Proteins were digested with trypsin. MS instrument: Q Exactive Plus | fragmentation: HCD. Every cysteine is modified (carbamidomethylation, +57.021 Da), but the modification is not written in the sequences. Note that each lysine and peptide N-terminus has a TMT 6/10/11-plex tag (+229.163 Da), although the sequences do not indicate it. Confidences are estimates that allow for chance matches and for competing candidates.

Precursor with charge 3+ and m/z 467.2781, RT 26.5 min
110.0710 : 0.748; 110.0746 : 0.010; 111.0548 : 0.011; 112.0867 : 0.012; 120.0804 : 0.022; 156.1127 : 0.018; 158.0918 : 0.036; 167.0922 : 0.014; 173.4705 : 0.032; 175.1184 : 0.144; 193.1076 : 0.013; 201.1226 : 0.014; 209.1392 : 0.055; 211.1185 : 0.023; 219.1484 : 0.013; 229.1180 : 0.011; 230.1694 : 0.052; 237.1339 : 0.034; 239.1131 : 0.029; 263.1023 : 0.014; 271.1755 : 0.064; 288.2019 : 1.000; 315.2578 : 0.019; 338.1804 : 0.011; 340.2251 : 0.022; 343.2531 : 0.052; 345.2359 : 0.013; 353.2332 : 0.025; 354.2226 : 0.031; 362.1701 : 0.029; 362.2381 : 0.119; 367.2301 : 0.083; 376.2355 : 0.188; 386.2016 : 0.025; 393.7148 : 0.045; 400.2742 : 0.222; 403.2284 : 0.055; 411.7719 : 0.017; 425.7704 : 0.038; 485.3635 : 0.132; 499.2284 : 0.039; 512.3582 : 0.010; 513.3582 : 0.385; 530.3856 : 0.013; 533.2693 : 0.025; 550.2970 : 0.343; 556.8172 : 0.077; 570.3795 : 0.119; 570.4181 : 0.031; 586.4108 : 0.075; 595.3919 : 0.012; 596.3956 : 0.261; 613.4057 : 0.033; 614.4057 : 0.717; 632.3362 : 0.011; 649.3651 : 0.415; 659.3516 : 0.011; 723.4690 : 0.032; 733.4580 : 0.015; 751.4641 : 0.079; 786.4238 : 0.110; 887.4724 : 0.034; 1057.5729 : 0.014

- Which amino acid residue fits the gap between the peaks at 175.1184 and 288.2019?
  The step is 113.0835; leucine or isoleucine (L/I) has residue mass 113.0841 and matches it.

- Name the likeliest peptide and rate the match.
  LGITHVFDLR (confident, 99%)

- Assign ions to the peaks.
  immonium H 110.0710
immonium R-NH3 112.0867
immonium F 120.0804
y1-NH3 158.0918
y1 175.1184
int(DL-CO) 201.1226
int(HV-CO) 209.1392
int(TH-CO) 211.1185
int(DL) 229.1180
cleaved tag 230.1694
int(HV) 237.1339
int(TH) 239.1131
int(FD) 263.1023
y2-NH3 271.1755
y2 288.2019
a1 315.2578
int(THV) 338.1804
b1 343.2531
int(VFD) 362.1701
b5-H2O^2 367.2301
b5^2 376.2355
y3-NH3 386.2016
y6^2 393.7148
b2 400.2742
y3 403.2284
b6^2 425.7704
a3 485.3635
int(HVFD) 499.2284
b3 513.3582
y4-NH3 533.2693
y4 550.2970
b8^2 556.8172
a4 586.4108
b4-H2O 596.3956
b4 614.4057
y5-NH3 632.3362
y5 649.3651
a5 723.4690
b5-H2O 733.4580
b5 751.4641
y6 786.4238
y7 887.4724
y9 1057.5729